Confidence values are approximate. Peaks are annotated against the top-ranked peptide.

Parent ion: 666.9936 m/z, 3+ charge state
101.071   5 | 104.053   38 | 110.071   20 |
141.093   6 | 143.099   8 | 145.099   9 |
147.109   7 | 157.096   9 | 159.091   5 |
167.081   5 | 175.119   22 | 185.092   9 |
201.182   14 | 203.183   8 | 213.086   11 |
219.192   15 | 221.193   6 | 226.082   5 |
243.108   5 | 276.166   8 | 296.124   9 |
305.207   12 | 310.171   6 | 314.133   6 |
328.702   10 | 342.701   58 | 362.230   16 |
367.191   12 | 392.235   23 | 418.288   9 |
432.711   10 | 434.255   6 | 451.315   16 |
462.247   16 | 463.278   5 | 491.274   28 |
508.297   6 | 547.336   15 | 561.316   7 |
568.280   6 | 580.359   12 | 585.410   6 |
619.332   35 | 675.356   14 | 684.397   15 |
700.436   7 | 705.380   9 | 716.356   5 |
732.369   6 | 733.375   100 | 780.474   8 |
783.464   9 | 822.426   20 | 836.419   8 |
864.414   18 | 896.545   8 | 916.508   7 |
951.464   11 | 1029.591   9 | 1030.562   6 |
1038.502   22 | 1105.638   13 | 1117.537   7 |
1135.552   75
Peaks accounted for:
mz,ion
175.119,y1 +R
276.166,y2 +T
462.247,y3 +W
561.316,y4 +V
675.356,y5 +N
822.426,y6 +F
951.464,y7 +E
1038.502,y8 +S
1135.552,y9 +P
568.280,y9²⁺
362.230,b1 +[+304.2054]-G
491.274,b2 +E
619.332,b3 +Q
733.375,b4 +N
864.414,b5 +M
1117.537,y9-H2O
716.356,b4-NH3
463.278,a2
705.380,a4
836.419,a5
157.096,int PS-CO
167.081,int PS-H2O
185.092,int PS
243.108,int QN
296.124,int PSE-H2O
314.133,int PSE
101.071,imm(Q)
104.053,imm(M)
159.091,imm(W)
Putative IDs:
1. [+304.2054]-GEQNMPSEFNVWTR, 99%
PTMs: an iTRAQ 8-plex tag on the N-terminus
Precursor error: +0.9 ppm
Explained intensity: 57%
Bond coverage: 13 of 13
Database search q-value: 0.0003
Neutral mass: 1997.959 Da
Residues whose order the peaks leave open: none
Looks chimeric with: [+304.2054]-ELHVIPDLSLEK[+304.2054] (3+, m/z 667.73): y1 451.315, b2 547.336, y2 580.359, b3 684.397, y4 780.474, b4 783.464, b5 896.545, y7 1105.638

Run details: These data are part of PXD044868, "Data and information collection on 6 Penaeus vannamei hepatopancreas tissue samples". The sample comes from Penaeus vannamei. Recorded for this sample: material: hepatopancreas; treatment: white spot syndrome virus infection; time: 12 h post infection. enzyme=trypsin. Source instrument: Q Exactive HF.